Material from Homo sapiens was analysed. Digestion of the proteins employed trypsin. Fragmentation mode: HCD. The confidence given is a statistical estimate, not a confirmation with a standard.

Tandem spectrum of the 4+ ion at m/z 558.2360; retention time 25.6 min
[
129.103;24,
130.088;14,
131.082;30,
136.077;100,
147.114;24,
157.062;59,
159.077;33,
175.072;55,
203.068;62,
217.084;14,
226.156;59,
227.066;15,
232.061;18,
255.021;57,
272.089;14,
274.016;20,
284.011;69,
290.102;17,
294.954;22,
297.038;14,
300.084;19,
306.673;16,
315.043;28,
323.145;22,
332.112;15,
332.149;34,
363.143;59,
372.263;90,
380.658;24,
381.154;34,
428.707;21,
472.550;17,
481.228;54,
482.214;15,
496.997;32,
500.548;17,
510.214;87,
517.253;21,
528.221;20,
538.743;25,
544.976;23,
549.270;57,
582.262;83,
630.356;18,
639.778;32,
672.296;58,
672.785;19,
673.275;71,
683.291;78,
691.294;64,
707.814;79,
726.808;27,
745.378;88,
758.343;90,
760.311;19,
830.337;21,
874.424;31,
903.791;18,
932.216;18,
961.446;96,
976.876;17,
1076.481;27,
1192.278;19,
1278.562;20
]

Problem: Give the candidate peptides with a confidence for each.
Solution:
1. ENHFYSSSDSDSEDEEPKK (99%)

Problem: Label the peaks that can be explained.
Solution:
129.103 y1-H2O
130.088 y1-NH3
136.077 imm. Y
147.114 y1
157.062 internal-SS-H2O
175.072 internal-SS
203.068 internal-SD
217.084 internal-SE
226.156 internal-PK
227.066 b2-NH3
272.089 internal-SSD-H2O
290.102 internal-SSD
306.673 y5-H2O²⁺
332.112 internal-DSE
363.143 b3-H2O
372.263 y3
380.658 b6-H2O²⁺
381.154 b3
428.707 y7-H2O²⁺
481.228 y8²⁺
510.214 b4-H2O
528.221 b4
538.743 y9²⁺
582.262 y10²⁺
630.356 y5
639.778 y11²⁺
673.275 b5-H2O
683.291 y12²⁺
691.294 b5
726.808 y13²⁺
745.378 y6
760.311 b6-H2O
874.424 y7
961.446 y8
1076.481 y9

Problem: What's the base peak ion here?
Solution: mz=136.077; ion=imm. Y; description=the immonium ion of tyrosine

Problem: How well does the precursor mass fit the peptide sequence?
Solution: The error is +7.5 ppm relative to the theoretical m/z of 558.2318.